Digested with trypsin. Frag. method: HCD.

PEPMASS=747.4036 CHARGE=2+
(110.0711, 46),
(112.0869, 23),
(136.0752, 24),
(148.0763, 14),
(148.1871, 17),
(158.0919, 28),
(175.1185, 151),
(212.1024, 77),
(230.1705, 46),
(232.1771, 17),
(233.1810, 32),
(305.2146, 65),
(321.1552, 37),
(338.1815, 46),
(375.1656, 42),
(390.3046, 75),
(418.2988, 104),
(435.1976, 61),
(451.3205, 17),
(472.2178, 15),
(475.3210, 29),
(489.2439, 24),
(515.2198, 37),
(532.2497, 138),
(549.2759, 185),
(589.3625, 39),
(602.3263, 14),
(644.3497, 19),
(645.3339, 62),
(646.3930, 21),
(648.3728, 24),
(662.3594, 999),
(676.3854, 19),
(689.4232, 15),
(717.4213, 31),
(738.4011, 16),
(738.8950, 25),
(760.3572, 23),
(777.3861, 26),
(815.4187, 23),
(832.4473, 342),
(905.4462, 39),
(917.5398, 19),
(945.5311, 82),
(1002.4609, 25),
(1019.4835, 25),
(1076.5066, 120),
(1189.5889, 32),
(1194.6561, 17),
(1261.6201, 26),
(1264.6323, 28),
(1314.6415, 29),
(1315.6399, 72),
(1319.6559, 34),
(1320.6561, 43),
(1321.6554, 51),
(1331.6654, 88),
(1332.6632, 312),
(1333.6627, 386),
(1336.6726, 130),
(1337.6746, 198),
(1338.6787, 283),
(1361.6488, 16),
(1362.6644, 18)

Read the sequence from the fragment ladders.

The precursor's neutral mass is 1492.793 Da, given m/z 747.4036 and charge 2+.

y ladder as read from the C-terminus, with water plus a proton (19.018) as the base:
y1 175.1185: +156.1007 = R
y2 338.1815: +163.0630 = Y
y4 549.2759: +211.0944 = tentatively N + P, order unknown
y5 662.3594: +113.0835 = L/I
y6 777.3861: +115.0267 = D
y 905.4462: +128.0601 = tentatively Q, or A + G, order unknown
y 1019.4835: +114.0373 = N
y 1076.5066: +57.0231 = G
What remains between the final y ion and the whole peptide (MH+)? 417.29 = L/I with the terminal +304.21

b ions read from the N-terminal end; the starting point is a proton (1.007):
b1 418.2988: +417.2915 = L/I with the terminal +304.21
b2 475.3210: +57.0222 = G
b3 589.3625: +114.0415 = N
b4 646.3930: +57.0305 = G
b5 717.4213: +71.0283 = A
b6 832.4473: +115.0260 = D
b7 945.5311: +113.0838 = L/I

Together the steps give [+304.2071]-LGNGADL[211.0944 Da]YR, with each open stretch written as its mass. Each L may be isoleucine.

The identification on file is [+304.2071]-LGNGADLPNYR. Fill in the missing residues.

211.0944: PN, 211.096 by calculation
Calculated mass 1492.796 Da; observed 1492.793 Da.

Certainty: firm
Annotation: y1 +R at 175.1185 | y2 +Y at 338.1815 | y4 +PN at 549.2759 | y5 +L at 662.3594 | y6 +D at 777.3861 | y8 +GA at 905.4462 | y9 +N at 1019.4835 | y10 +G at 1076.5066 | b1 +[+304.2071]-L at 418.2988 | b2 +G at 475.3210 | b3 +N at 589.3625 | b4 +G at 646.3930 | b5 +A at 717.4213 | b6 +D at 832.4473 | b7 +L at 945.5311 | y1-NH3 at 158.0919 | y2-NH3 at 321.1552 | y3-NH3 at 435.1976 | y4-NH3 at 532.2497 | y5-NH3 at 645.3339 | y6-NH3 at 760.3572 | y9-NH3 at 1002.4609 | b6-NH3 at 815.4187 | a1 at 390.3046 | a5 at 689.4232 | a7 at 917.5398 | prec-H2O++ at 738.4011 | prec-NH3++ at 738.8950 | int(PN) at 212.1024 | int(PNY) at 375.1656 | imm R-NH3 at 112.0869 | imm Y at 136.0752 | tag ion at 305.2146